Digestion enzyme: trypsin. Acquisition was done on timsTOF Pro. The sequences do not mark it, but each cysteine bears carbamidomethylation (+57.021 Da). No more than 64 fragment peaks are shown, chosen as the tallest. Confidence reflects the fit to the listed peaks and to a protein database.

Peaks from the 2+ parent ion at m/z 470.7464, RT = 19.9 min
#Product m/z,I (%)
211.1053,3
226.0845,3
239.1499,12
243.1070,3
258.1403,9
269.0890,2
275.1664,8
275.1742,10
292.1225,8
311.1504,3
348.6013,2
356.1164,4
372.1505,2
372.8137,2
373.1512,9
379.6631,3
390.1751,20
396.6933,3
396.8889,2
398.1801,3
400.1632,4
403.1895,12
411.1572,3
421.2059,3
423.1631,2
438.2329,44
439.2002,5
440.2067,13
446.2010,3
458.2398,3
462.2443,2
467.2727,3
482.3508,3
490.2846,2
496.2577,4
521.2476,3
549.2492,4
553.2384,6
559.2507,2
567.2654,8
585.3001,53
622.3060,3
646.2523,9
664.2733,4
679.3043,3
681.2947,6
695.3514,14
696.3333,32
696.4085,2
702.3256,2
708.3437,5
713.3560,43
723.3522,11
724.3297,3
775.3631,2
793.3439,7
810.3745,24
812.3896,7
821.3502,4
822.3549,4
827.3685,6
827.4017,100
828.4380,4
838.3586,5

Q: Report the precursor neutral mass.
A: It comes to 939.478 Da, via (m/z − 1.00728) × 2.

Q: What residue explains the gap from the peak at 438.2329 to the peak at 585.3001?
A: The interval measures 147.0672 and matches phenylalanine (F), residue mass 147.0684.

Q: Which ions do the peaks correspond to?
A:
  438.23 y3
  585.30 y4
  713.36 y5
  827.40 y6
  258.14 y2-NH3
  421.21 y3-NH3
  696.33 y5-NH3
  810.37 y6-NH3
  211.11 b2-NH3
  243.11 NQ internal
  390.18 NQF internal
  553.24 NQFY internal

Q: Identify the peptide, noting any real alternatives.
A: {"INQFYQK": "99%"}

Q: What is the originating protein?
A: Alpha-S2-casein (CSN1S2, P02663, Bos taurus), residues 100 to 106.